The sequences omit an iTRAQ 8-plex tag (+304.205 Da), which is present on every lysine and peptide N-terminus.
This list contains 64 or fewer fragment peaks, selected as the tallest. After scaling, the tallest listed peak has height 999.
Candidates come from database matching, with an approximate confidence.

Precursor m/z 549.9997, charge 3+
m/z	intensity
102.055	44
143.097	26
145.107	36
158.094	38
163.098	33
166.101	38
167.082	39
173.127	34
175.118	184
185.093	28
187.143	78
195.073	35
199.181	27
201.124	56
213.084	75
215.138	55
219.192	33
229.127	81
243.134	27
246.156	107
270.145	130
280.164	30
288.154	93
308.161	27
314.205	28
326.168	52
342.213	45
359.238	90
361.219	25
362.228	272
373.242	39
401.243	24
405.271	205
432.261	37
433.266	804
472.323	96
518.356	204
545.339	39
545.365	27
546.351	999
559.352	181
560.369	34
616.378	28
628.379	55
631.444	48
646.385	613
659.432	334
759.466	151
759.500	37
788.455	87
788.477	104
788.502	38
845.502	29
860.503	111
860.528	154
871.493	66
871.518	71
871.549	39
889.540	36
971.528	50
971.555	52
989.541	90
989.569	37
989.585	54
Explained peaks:
| m/z | ion |
|---|---|
| 546.351 | b(3) |
| 433.266 | b(2) |
| 646.385 | y(6) |
| 659.432 | b(4) |
| 362.228 | b(1) |
| 405.271 | a(2) |
| 518.356 | a(3) |
| 175.118 | y(1) |
| 559.352 | y(5) |
| 860.528 | y(8) |
| 759.466 | y(7) |
| 270.145 | internal-LSS-H2O |
| 246.156 | y(2) |
| 788.477 | b(5) |
| 472.323 | y(4) |
| 288.154 | internal-LSS |
| 359.238 | y(3) |
| 229.127 | y(2)-NH3 |
| 187.143 | internal-TL-CO |
| 871.518 | b(6)-H2O |
| 201.124 | internal-LS |
| 628.379 | y(6)-H2O |
| 215.138 | internal-TL |
| 971.555 | y(9)-H2O |
| 631.444 | a(4) |
| 342.213 | y(3)-NH3 |
| 102.055 | immonium E |
| 158.094 | y(1)-NH3 |
| 989.569 | y(9) |
| 889.540 | b(6) |
| 173.127 | internal-LS-CO |
| 314.205 | internal-SLI |
| 243.134 | internal-IE |
Matches:
1. GALIETLSSLIAR (99%)
Modified residues: only the fixed ones | Calculated monoisotopic mass: 1646.9874 Da | Mass error: -6.1 ppm | Intensity explained: 80% | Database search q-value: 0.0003 | Protein match: Uncharacterized protein (TEU_02695, A0A097QS89) | Residues: 76-88 | Observed mass: 1646.977 Da

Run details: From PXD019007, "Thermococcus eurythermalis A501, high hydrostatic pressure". The biological material was derived from Thermococcus eurythermalis. Quantitative proteomics of the hyperthermophilic, piezophilic archaeon Thermococcus eurythermalis A501 under extreme stresses, here high hydrostatic pressure. Cells grown at 40 MPa (at 85°C and 95°C) were compared with the optimal condition (85°C, pH 7, 2.3% NaCl, 10 MPa), using quadruplicate cultures and 8-plex iTRAQ labelling. Sample details: strain: A501; material: cells; medium: Thermococcales rich medium; genome: CP008887-CP008888. The digest was prepared with trypsin. Instrument for these spectra: TripleTOF 5600.